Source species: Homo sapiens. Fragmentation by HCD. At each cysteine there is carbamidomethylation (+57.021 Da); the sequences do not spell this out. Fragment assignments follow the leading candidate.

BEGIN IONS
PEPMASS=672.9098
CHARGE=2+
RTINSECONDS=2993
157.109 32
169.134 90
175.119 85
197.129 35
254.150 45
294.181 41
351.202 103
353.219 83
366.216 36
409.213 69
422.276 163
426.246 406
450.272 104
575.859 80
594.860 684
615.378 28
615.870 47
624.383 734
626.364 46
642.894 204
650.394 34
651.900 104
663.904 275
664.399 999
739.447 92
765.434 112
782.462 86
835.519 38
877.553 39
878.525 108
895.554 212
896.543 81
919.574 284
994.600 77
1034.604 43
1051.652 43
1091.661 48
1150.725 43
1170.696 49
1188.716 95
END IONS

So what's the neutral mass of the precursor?
The value is 1343.805 Da, the product of (m/z − 1.00728) and 2.

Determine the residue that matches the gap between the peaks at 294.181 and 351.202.
Here the gap is 57.021, a match for glycine (G) with its residue mass of 57.021.

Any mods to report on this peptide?
No, none.

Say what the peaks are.
175.119 = y1; 426.246 = y4; 782.462 = y7; 895.554 = y8; 994.600 = y9; 1051.652 = y10; 1150.725 = y11; 575.859 = y11++; 624.383 = y12++; 294.181 = b3; 351.202 = b4; 450.272 = b5; 650.394 = b7; 919.574 = b9; 1170.696 = b12; 157.109 = y1-H2O; 409.213 = y4-NH3; 765.434 = y7-NH3; 877.553 = y8-H2O; 878.525 = y8-NH3; 1034.604 = y10-NH3; 615.378 = y12-H2O++; 615.870 = y12-NH3++; 422.276 = a5; 663.904 = precursor-H2O++; 664.399 = precursor-NH3++; 169.134 = PV-CO internal; 197.129 = PV internal; 254.150 = PVG internal; 353.219 = PVGV internal

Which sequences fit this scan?
* PPVGVLSLRPPGR, probability 99%

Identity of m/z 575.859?
m/z 575.859: y11++, the last 11 residues (VGVLSLRPPGR), charge 2+.

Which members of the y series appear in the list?
y1, y4, y7, y8, y9, y10, y11 and y12.

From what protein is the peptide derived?
Tuberoinfundibular peptide of 39 residues (PTH2, Q96A98), residues 37 to 49.

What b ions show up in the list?
b3, b4, b5, b7, b9 and b12.